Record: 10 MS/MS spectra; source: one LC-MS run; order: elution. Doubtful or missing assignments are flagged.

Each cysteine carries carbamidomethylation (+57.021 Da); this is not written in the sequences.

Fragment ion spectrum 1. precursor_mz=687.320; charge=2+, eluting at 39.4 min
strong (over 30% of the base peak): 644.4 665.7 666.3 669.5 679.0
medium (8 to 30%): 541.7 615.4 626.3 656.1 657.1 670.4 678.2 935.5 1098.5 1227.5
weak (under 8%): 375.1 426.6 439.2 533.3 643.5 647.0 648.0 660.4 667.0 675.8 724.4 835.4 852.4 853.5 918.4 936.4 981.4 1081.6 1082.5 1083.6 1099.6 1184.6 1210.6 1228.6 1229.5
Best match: (+43.01)-TFTEQREYEK, high, 90%
Modified residues: carbamylation on the N-terminus | Elemental formula: C59H88N16O22 | Calculated monoisotopic mass: 1372.6259 Da | Matched intensity: 25% | From protein: Putative carbonic anhydrase YtiB (ytiB, O34872) | Observed mass: 1372.625 Da | Residues the ladder does not order: R6-E7
Explained peaks:
- y3, 439.2
- y5, 724.4
- y6, 852.4
- y7, 981.4
- y8, 1082.5
- y8++, 541.7
- y9++, 615.4
- b7, 935.5
- b8, 1098.5
- b9, 1227.5
- y6-NH3, 835.4
- b3-H2O, 375.1
- b7-NH3, 918.4
- b8-NH3, 1081.6
- b9-NH3, 1210.6
- p-H2O++, 678.2
- y6 13C, 853.5
- b7 13C, 936.4
- y8 13C, 1083.6
- b8 13C, 1099.6
- b9 13C, 1228.6

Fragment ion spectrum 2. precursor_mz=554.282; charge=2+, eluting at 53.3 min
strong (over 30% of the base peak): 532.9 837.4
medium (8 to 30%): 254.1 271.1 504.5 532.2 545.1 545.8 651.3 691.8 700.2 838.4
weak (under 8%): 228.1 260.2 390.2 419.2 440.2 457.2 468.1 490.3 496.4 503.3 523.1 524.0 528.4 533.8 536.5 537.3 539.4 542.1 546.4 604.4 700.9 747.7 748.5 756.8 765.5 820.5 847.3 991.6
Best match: VK(+43.01)WFNNEK, moderate, 75%; (+43.01)-VKWFNNEK, very low, 10%
The fragments leave the site open.
From protein: Cold shock protein CspD (cspD, P51777) | Observed mass: 1106.549 Da
Explained peaks, assuming the first:
- y3, 390.2
- y5, 651.3
- y6, 837.4
- y6++, 419.2
- b2, 271.1
- b3, 457.2
- b4, 604.4
- b2-NH3, 254.1
- b3-NH3, 440.2
- p-H2O++, 545.1
- y6 13C, 838.4

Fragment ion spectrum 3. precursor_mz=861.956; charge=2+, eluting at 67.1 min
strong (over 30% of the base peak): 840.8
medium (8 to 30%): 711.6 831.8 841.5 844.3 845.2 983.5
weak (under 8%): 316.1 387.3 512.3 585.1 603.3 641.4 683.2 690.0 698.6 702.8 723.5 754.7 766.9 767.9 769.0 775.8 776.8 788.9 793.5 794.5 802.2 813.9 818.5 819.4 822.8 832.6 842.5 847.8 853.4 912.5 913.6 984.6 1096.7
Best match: no confident match
Observed mass: 1721.897 Da

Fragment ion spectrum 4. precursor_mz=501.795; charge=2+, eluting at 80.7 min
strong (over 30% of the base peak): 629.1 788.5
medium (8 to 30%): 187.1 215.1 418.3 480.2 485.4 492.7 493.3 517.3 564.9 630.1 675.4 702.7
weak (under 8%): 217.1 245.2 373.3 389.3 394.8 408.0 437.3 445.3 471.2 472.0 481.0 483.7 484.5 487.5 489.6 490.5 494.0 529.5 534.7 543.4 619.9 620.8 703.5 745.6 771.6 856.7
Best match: TIIDK(+43.01)LEK, moderate, 80%; anything else, very low, 20%
Observed mass: 1001.575 Da
Explained peaks:
- y3, 389.3
- y5, 675.4
- y6, 788.5
- y6++, 394.8
- b2, 215.1
- b7, 856.7
- y4-NH3, 543.4
- y6-NH3, 771.6
- a2, 187.1
- p-H2O++, 492.7

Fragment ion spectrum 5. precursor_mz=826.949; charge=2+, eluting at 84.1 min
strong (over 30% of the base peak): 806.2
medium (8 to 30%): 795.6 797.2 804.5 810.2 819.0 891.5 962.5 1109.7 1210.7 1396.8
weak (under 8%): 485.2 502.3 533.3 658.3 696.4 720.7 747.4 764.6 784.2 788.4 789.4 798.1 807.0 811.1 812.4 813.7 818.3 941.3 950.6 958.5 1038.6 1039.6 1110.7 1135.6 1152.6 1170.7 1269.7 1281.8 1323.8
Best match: (+43.01)-NVKVMHIAEVLNSR, very low, 25%; anything else, moderate, 75%
Observed mass: 1651.883 Da
Explained peaks:
- y7, 788.4
- y9, 1038.6
- y12, 1396.8
- y10-NH3, 1152.6

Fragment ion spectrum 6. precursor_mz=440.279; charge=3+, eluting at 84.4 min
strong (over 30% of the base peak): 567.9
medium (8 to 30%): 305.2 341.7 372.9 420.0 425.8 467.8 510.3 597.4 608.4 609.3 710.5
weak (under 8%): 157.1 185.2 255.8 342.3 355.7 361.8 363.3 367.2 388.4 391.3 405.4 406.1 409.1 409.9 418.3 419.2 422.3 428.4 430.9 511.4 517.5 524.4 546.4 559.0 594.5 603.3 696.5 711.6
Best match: ALSLVLPHLKGK(+43.01), very low, 20%; ALSLVLPHLK(+43.01)GK, very low, 20%; anything else, low, 60%
The fragments leave the site open.
Observed mass: 1317.815 Da
Explained peaks, assuming the first:
- y6++, 361.8
- y7++, 418.3
- y8++, 467.8
- y9++, 524.4
- y10++, 567.9
- b2, 185.2
- b6, 597.4
- y5-NH3, 608.4
- a2, 157.1

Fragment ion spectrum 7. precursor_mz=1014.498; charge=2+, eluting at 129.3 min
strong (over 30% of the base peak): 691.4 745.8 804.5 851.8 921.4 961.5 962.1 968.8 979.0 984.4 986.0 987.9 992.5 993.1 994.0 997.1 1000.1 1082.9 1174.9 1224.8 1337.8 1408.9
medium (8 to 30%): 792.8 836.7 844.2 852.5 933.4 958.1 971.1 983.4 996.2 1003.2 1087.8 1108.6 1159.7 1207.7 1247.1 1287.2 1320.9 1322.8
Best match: (+43.01)-KSFNWYQQVIATNGESL, very low, 15%; (+43.01)-KSFNWYQQVIATNGESI, very low, 15%; anything else, moderate, 70%
Leucine and isoleucine cannot be told apart here.
Observed mass: 2026.981 Da
Explained peaks, assuming the first:
- y7, 691.4
- y8, 804.5
- y11, 1159.7
- y12, 1322.8
- b9, 1224.8
- b10, 1337.8
- b11, 1408.9
- b6-NH3, 852.5
- b8-NH3, 1108.6
- b9-NH3, 1207.7
- b10-NH3, 1320.9

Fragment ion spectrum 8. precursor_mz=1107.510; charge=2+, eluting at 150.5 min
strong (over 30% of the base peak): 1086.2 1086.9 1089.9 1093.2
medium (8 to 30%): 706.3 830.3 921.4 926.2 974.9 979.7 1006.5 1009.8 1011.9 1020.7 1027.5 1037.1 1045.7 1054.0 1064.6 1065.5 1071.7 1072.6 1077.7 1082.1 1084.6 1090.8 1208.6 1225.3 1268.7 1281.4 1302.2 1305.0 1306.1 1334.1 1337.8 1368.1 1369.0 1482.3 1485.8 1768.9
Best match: (+43.01)-MLDVNNFEYMNIGLASPDK, very low, 35%; anything else, moderate, 65%
Observed mass: 2213.005 Da
Explained peaks:
- y10, 1045.7
- y11, 1208.6
- y12, 1337.8
- y18++, 1020.7
- b8, 1006.5
- b15, 1768.9
- y10-H2O, 1027.5

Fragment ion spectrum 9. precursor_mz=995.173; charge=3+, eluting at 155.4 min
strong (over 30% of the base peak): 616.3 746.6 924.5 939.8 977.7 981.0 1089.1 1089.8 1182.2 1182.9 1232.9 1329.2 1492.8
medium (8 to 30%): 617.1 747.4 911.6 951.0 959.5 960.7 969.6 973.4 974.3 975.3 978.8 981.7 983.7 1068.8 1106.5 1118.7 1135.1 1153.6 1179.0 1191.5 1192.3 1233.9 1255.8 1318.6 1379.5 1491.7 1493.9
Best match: (+43.01)-LIGELNHIDLAFLPIGDNFTMGPEDAK, very low, 35%; anything else, moderate, 65%
Observed mass: 2982.497 Da
Explained peaks:
- y6, 616.3
- y14, 1491.7
- y14++, 746.6
- y24++, 1329.2
- b13, 1492.8
- b19++, 1068.8
- y18-H2O++, 959.5
- y23-H2O++, 1255.8
- b13 13C, 1493.9

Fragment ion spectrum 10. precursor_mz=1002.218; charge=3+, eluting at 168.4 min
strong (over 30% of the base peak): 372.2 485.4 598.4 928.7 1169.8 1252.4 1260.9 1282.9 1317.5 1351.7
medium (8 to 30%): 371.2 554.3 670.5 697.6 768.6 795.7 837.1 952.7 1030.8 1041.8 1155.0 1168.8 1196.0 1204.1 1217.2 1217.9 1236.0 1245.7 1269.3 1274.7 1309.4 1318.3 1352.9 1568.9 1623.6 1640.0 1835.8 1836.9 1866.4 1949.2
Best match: (+43.01)-TLISNPVNIADAVAEADLLICAVLIPGAK, very low, 30%; anything else, moderate, 70%
Observed mass: 3003.632 Da
Explained peaks:
- y4, 372.2
- y5, 485.4
- y6, 598.4
- y7, 697.6
- y8, 768.6
- y9, 928.7
- y10, 1041.8
- y23++, 1168.8
- y24++, 1217.2
- b3, 371.2
- b13, 1351.7
- b23++, 1204.1
- b24++, 1260.9
- b25++, 1317.5
- b5-H2O, 554.3
- b22++ or y11, 1155.0
- b13 13C, 1352.9

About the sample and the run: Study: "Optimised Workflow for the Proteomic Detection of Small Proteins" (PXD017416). The sample derives from Bacillus subtilis subsp. subtilis str. 168. The sample: strain: 168 trp+; material: cells; extract: Lys-C digest; method: LTQ Orbitrap Elite, CID. The method of fragmentation was CID. Fragment masses are of low resolution, good to about 0.5 m/z.